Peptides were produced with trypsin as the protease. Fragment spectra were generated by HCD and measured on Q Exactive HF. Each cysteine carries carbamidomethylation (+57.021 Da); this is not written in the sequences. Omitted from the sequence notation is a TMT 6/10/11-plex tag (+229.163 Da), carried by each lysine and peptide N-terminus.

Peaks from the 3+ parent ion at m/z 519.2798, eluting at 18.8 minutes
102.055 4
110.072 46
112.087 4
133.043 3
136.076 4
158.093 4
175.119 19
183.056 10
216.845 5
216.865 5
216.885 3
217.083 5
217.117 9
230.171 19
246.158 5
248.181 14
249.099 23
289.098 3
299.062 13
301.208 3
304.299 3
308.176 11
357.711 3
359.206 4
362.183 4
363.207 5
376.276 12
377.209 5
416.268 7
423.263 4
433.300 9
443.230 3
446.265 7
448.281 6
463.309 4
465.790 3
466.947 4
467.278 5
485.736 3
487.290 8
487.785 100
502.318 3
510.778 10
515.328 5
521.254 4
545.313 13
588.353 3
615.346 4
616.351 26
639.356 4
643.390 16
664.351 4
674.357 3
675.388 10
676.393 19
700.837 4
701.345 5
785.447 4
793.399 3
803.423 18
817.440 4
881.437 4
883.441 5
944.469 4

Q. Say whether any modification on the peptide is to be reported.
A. The answer is no.

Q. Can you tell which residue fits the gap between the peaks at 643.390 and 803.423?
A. They sit 160.033 apart, and that matches cysteine (C) with carbamidomethylation (residue mass 160.031).

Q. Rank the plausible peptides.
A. SVEAHCGAVLAGR [0.99]

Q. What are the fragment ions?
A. 175.119 y(1), 515.328 y(5), 643.390 y(7), 803.423 y(8), 416.268 b(2), 545.313 b(3), 616.351 b(4), 377.209 b(5)^2, 485.736 b(7)^2, 521.254 b(8)^2, 158.093 y(1)-NH3, 588.353 a(4), 289.098 internal CGA, 102.055 E immonium, 110.072 H immonium, 112.087 R-NH3 immonium, 133.043 C(cam) immonium, 230.171 cleaved tag

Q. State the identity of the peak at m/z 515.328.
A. The annotation at m/z 515.328 is y(5), which stands for the last 5 residues (VLAGR), charge 1+.

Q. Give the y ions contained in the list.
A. y1, y5, y7 and y8.

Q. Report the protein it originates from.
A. Intraflagellar transport protein 80 homolog (Ift80, Q66HB3), residues 101 to 113.

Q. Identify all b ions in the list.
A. b2, b3, b4, b5, b7 and b8.